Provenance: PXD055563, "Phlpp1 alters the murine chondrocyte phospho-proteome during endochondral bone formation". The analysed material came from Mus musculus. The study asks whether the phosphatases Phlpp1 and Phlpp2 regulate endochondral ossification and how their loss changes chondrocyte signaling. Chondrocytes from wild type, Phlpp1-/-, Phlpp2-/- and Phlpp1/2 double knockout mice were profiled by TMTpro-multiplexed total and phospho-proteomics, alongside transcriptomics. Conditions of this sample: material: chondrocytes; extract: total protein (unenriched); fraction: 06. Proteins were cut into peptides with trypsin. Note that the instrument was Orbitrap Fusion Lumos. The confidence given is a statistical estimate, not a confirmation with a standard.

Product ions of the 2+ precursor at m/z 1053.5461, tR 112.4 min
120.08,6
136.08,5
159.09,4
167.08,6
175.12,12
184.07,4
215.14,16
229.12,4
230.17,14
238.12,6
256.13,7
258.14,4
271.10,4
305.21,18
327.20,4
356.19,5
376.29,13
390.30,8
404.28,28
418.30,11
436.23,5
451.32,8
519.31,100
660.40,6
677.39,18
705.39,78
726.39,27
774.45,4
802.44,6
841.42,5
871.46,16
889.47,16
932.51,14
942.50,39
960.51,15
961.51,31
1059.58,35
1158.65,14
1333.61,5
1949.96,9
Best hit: (tmtpro)-IQNIFSEEDFQLYR (90%)
PTMs: a TMTpro tag on the N-terminus
Molecular formula: C90[13C]7H145N21[15N]2O29
Calculated mass: 2105.0754 Da
Explained intensity: 16%
Bond coverage: 6 of 13
Protein match: 2-oxoglutarate and iron-dependent oxygenase domain-containing protein 3 (Ogfod3, Q9D136)
Protein's organism: Mus musculus
Marked peaks:
y1 175.12
y5 726.39
y6 841.42
y10 1333.61
b1 418.30
b3 660.40
a1 390.30
immonium F 120.08
immonium Y 136.08
tag ion 305.21